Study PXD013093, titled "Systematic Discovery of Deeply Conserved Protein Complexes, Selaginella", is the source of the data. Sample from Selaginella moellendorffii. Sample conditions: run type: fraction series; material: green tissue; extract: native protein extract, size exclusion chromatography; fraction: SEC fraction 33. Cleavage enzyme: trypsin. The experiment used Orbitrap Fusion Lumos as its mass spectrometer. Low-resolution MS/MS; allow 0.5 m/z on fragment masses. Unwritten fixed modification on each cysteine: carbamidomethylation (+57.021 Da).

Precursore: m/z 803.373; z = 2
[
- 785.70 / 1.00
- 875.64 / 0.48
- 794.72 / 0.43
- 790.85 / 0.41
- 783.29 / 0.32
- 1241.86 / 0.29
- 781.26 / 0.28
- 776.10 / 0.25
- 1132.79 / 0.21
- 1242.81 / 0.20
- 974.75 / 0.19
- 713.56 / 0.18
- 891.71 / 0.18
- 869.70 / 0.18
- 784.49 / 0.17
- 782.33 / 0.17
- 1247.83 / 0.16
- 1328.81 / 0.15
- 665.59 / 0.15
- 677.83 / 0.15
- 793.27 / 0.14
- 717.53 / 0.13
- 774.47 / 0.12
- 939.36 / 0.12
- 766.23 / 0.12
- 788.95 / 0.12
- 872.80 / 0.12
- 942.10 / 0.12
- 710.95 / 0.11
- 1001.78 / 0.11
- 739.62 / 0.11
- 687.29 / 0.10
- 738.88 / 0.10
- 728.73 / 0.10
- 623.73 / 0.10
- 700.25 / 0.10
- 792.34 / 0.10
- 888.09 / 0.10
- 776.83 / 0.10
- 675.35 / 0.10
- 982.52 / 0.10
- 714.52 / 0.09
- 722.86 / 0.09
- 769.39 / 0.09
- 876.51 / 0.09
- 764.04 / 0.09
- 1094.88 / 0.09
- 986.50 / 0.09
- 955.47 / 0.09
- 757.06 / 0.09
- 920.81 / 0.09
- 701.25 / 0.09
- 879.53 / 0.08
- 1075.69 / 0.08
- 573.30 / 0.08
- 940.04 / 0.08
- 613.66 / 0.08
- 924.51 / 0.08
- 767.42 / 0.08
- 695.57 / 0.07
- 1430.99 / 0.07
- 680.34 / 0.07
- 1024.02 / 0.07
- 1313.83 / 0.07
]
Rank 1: GSLTDGTVFDSSYTR (very high, 99%)
Monoisotopic mass: 1604.7318 Da
Cleavages seen: 7 of 14
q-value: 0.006
Precursor neutral mass: 1604.731 Da
Stretches of unproven order: G1-T4, S11-R15
Labelled peaks:
613.66 → y5
728.73 → y6
875.64 → y7
974.75 → y8
1075.69 → y9
1132.79 → y10
1247.83 → y11
713.56 → b8-H2O
1313.83 → b13-NH3
794.72 → parent-H2O++
714.52 → b8-H2O 13C
876.51 → y7 13C